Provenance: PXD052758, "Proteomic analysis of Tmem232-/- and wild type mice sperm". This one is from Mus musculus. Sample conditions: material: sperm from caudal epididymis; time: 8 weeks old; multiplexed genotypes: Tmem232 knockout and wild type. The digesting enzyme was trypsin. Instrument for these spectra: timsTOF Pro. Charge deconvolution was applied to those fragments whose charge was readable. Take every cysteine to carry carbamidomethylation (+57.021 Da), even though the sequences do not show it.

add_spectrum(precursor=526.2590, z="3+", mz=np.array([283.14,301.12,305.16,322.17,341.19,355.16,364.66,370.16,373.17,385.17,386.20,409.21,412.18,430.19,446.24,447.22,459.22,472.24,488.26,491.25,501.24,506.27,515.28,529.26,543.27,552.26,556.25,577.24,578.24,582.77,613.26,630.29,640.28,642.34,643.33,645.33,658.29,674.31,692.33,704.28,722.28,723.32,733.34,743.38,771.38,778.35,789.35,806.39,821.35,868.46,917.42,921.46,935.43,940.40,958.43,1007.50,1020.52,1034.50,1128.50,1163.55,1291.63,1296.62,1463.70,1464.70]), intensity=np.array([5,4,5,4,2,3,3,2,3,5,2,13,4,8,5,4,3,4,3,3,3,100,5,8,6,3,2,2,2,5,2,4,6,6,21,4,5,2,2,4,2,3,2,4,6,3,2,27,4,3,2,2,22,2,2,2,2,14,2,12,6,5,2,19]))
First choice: IGDKEVEYHPSFR
Reliability: almost certain
Runners-up: -
Molecular formula: C71H105N19O22; Mass error: -8.2 ppm; Backbone bonds with an ion: 9 of 12; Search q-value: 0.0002; Protein: Dynein axonemal heavy chain 17 (Dnah17, Q69Z23); Location: 3498-3510
Fragment ions: 506.27 (y4) | 806.39 (y6) | 935.43 (y7) | 643.33 (y5) | 1034.50 (y8) | 409.21 (y3) | 1163.55 (y9) | 430.19 (GDKE internal) | 543.27 (b5) | 771.38 (b7) | 1291.63 (y10) | 642.34 (b6) | 515.28 (a5) | 305.16 (y2-17) | 322.17 (y5^2) | 743.38 (a7) | 472.24 (DKEV internal) | 488.26 (y4-18) | 459.22 (b8-17^2) | 355.16 (DKE-18 internal) | 373.17 (DKE internal) | 1463.70 (y12) | 917.42 (b8-17) | 386.20 (b7^2) | 789.35 (y6-17)